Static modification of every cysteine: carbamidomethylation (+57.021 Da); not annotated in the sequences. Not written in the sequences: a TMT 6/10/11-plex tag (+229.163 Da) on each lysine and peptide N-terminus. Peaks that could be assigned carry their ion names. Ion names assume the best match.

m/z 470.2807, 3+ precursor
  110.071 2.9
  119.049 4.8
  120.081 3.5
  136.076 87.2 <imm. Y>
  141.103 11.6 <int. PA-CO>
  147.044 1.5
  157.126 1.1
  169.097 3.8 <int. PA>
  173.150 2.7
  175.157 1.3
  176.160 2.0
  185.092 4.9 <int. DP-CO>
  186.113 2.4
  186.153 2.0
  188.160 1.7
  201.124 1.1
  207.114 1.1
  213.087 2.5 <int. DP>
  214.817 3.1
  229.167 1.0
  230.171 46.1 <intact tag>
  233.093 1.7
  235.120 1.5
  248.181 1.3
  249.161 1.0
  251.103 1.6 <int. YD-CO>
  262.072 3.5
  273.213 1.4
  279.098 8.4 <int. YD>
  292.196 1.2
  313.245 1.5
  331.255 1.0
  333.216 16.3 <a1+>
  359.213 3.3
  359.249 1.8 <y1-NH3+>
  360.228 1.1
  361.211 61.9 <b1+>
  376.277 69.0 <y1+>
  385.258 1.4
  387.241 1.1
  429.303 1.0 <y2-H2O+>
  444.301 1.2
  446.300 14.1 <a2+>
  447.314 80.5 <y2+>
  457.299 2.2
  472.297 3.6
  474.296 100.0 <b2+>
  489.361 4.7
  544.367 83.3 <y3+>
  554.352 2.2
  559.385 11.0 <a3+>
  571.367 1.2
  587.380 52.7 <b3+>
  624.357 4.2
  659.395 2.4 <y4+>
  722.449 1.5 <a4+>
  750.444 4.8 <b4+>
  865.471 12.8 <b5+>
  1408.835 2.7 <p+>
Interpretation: MLIYDPAK
Conf.: 0.99
Mass error: +0.1 ppm | Backbone bonds with an ion: 7 of 7 | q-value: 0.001 | Organism: Homo sapiens | Order not shown by the fragments: none

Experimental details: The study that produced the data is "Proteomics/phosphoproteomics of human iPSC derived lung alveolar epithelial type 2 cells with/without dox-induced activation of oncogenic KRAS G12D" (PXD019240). The sample material stems from Homo sapiens. Conditions of this sample: strain: iPSC line with NKX2-1 GFP and SFTPC tdTomato reporters; material: iPSC-derived alveolar epithelial type 2 cells; genotype: doxycycline-inducible KRAS G12D in AAVS1; extract: whole proteome; tmt mix: doxycycline vs vehicle. Digest: trypsin. The instrument in this experiment was Q Exactive HF-X. Charge deconvolution was applied to those fragments whose charge was readable.